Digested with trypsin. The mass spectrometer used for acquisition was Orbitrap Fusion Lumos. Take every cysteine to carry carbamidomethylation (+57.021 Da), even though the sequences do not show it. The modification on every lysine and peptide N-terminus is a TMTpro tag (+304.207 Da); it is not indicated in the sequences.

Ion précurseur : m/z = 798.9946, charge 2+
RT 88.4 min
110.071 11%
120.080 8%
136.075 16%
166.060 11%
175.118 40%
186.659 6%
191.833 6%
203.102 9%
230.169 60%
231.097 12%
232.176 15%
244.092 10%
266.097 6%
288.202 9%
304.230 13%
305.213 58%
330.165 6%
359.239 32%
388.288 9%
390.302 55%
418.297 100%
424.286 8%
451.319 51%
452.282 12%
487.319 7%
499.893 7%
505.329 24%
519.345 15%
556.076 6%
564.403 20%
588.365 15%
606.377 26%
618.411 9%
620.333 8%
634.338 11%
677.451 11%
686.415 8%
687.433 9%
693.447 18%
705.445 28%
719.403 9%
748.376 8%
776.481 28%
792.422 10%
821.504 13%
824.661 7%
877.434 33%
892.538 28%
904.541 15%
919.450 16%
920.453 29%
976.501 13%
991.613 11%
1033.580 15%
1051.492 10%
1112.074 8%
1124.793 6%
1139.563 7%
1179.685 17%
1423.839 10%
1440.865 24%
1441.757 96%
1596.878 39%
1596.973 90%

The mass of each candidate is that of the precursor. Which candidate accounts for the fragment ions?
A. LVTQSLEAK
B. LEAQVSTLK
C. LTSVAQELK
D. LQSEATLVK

Answer: C

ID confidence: 0.99
Labelled peaks: {"y1": 451.32, "y2": 564.40, "y3": 693.45, "y4": 821.50, "y5": 892.54, "y6": 991.61, "y8": 1179.69, "b1": 418.30, "b2": 519.35, "b3": 606.38, "b4": 705.45, "b5": 776.48, "b6": 904.54, "b7": 1033.58, "b3-H2O": 588.37, "b4-H2O": 687.43, "a1": 390.30, "a4": 677.45, "prec": 1596.97, "cleaved tag": 305.21}